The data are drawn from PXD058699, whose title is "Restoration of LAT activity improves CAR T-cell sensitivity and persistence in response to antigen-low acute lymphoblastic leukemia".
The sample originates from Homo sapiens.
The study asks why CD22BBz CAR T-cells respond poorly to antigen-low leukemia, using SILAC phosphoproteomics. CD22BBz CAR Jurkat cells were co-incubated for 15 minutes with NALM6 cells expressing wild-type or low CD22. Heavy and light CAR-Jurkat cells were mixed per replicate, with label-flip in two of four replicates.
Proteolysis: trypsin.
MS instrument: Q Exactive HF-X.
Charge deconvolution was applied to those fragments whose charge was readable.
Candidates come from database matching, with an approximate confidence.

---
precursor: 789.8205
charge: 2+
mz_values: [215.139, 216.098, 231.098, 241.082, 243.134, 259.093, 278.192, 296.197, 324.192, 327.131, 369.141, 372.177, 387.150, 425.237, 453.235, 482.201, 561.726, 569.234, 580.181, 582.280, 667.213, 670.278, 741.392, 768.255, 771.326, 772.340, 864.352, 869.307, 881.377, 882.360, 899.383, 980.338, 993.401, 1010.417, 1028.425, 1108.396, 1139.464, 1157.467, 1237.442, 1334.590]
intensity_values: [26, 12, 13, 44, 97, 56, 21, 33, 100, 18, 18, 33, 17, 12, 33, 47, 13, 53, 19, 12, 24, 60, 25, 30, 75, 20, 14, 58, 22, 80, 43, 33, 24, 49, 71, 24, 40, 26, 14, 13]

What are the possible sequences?
[-17.0265]-QVIEEQTTSHES[+79.9663]Q
Certainty: 99%

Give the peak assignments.
int IE-CO (215.139) | y2-H3PO4 (216.098) | int EE-CO (231.098) | int EE-H2O (241.082) | int IE (243.134) | int EE (259.093) | a3 (296.197) | b3 (324.192) | int EEQ-H2O (369.141) | int IEE (372.177) | int EEQ (387.150) | b4 (453.235) | y4-H3PO4 (482.201) | y5-H3PO4 (569.234) | y4 (580.181) | b5 (582.280) | y5 (667.213) | y6-H3PO4 (670.278) | y6 (768.255) | y7-H3PO4 (771.326) | y7 (869.307) | y8-H3PO4 (899.383) | y8-NH3 (980.338) | y9-H3PO4 (1028.425) | y9-H2O (1108.396) | y10-H3PO4 (1157.467) | y10-H2O (1237.442) | b12-H3PO4 (1334.590)

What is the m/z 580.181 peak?
The peak at m/z 580.181 belongs to y4, i.e. the last 4 residues (HESQ), charge 1+.

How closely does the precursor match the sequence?
Against the calculated m/z of 789.8196, the error is +1.1 ppm.

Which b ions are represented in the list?
b3, b4 and b5.

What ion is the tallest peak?
The ion at m/z 324.192 is b3, corresponding to the first 3 residues (QVI), charge 1+.